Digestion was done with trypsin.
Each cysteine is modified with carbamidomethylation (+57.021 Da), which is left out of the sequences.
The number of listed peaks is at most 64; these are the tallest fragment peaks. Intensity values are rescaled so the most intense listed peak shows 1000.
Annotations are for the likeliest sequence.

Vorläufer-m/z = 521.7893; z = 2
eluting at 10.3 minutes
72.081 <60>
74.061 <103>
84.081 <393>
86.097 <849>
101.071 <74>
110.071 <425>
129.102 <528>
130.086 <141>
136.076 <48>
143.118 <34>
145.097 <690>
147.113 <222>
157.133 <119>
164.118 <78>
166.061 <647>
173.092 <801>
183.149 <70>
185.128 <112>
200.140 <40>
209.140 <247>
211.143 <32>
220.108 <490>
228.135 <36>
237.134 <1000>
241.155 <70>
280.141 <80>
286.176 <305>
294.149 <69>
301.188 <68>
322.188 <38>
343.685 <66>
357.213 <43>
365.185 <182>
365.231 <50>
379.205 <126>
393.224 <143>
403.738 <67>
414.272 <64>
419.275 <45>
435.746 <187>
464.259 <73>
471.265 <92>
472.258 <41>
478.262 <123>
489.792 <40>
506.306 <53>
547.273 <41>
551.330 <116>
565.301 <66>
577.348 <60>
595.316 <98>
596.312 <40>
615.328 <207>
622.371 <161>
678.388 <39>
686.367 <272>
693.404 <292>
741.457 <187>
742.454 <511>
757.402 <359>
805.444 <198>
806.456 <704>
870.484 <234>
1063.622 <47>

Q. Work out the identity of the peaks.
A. 147.113 -> y1, 294.149 -> y2, 365.185 -> y3, 615.328 -> y5, 686.367 -> y6, 343.685 -> y6²⁺, 757.402 -> y7, 379.205 -> y7²⁺, 870.484 -> y8, 435.746 -> y8²⁺, 471.265 -> y9²⁺, 173.092 -> b2, 286.176 -> b3, 357.213 -> b4, 678.388 -> b7, 129.102 -> y1-H2O, 130.086 -> y1-NH3, 301.188 -> y3-CH4SO, 414.272 -> y4-CH4SO, 551.330 -> y5-CH4SO, 622.371 -> y6-CH4SO, 693.404 -> y7-CH4SO, 74.061 -> a1, 145.097 -> a2, 489.792 -> parent-CH4SO²⁺, 157.133 -> int(AL-CO), 185.128 -> int(AL), 280.141 -> int(AAH), 322.188 -> int(AHI), 393.224 -> int(LAAH), 84.081 -> imm K-NH3, 86.097 -> imm L/I, 110.071 -> imm H

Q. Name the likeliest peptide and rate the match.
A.
1. TALAAHIAM[Oxidation]K (high)

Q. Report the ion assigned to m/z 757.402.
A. The signal at m/z 757.402 is annotated y7: the last 7 residues (AAHIAMK), charge 1+.

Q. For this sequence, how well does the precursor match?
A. Expected m/z 521.7893; deviation -0.1 ppm.